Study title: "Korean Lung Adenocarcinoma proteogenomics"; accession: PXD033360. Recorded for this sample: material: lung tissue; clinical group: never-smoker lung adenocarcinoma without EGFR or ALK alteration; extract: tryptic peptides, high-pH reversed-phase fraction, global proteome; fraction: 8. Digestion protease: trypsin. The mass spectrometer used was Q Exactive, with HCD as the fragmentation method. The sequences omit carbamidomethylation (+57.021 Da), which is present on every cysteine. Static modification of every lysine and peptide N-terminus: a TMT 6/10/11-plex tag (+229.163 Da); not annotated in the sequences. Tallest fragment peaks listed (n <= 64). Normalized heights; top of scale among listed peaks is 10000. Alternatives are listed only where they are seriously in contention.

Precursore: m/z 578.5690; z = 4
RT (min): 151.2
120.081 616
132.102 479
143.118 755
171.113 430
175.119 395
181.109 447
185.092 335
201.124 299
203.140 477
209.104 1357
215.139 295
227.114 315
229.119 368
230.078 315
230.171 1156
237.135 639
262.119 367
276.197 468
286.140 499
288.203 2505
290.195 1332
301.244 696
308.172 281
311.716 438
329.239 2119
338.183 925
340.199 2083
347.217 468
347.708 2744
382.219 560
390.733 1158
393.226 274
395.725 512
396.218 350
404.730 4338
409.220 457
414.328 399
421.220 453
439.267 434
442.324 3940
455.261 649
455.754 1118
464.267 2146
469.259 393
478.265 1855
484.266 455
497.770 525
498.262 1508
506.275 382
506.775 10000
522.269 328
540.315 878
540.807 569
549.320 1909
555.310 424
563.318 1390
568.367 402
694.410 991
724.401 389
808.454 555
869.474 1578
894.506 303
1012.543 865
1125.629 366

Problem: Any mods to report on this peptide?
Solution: Yes, list oxidation on M13.

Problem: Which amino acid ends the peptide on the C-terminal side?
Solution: Leucine or isoleucine (L/I).

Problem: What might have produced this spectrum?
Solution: VIHDNFGIVEGLM[Oxidation]TTVHAI
How sure: good, 90%

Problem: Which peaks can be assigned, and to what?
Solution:
m/z 132.102: y1
m/z 203.140: y2
m/z 340.199: y3
m/z 439.267: y4
m/z 540.315: y5
m/z 329.239: b1
m/z 442.324: b2
m/z 290.195: b3²⁺
m/z 694.410: b4
m/z 347.708: b4²⁺
m/z 808.454: b5
m/z 404.730: b5²⁺
m/z 478.265: b6²⁺
m/z 1012.543: b7
m/z 506.775: b7²⁺
m/z 1125.629: b8
m/z 563.318: b8²⁺
m/z 724.401: y7-CH4SO
m/z 894.506: y9-CH4SO
m/z 395.725: b5-H2O²⁺
m/z 396.218: b5-NH3²⁺
m/z 469.259: b6-H2O²⁺
m/z 497.770: b7-H2O²⁺
m/z 498.262: b7-NH3²⁺
m/z 301.244: a1
m/z 414.328: a2
m/z 143.118: internal-GI-CO
m/z 171.113: internal-GI
m/z 181.109: internal-HA-CO
m/z 201.124: internal-TV
m/z 209.104: internal-HA
m/z 229.119: internal-VE
m/z 230.078: internal-DN
m/z 237.135: internal-VH
m/z 262.119: internal-NF
m/z 286.140: internal-VEG
m/z 308.172: internal-VHA
m/z 338.183: internal-TVH
m/z 409.220: internal-TVHA
m/z 120.081: F immonium
m/z 230.171: whole tag

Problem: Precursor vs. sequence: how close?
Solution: Error in ppm: +9.7 (calculated m/z 578.5634).

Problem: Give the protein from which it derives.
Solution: Glyceraldehyde-3-phosphate dehydrogenase (GAPDH, P04406), residues 163 to 181.